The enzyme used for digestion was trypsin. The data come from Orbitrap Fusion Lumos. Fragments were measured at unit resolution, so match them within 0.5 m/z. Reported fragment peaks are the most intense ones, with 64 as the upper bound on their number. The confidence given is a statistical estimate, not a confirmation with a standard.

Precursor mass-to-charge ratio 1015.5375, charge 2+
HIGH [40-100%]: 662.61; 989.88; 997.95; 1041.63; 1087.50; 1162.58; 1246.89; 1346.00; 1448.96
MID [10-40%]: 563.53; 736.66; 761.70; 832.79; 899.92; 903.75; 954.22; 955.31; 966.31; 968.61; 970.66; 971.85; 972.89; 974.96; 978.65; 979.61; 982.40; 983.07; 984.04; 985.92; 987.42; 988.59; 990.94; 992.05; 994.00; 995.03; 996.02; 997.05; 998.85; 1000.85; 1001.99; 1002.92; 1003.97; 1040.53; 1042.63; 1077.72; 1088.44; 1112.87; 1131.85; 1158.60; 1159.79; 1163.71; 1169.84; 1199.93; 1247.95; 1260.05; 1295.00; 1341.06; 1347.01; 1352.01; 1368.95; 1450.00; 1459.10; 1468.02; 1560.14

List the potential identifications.
AEAAQTLVDNNAAVVGFALR
Assignment confidence: very strong
Could also be: none

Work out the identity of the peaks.
y5	563.53
y6	662.61
y7	761.70
y8	832.79
y9	903.75
y11	1131.85
y12	1246.89
y12 isotope	1247.95
y13	1346.00
y13 isotope	1347.01
b14	1368.95
y14	1459.10
b15	1468.02
y15	1560.14

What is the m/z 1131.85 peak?
It is y11 at m/z 1131.85: the last 11 residues (NNAAVVGFALR), charge 1+.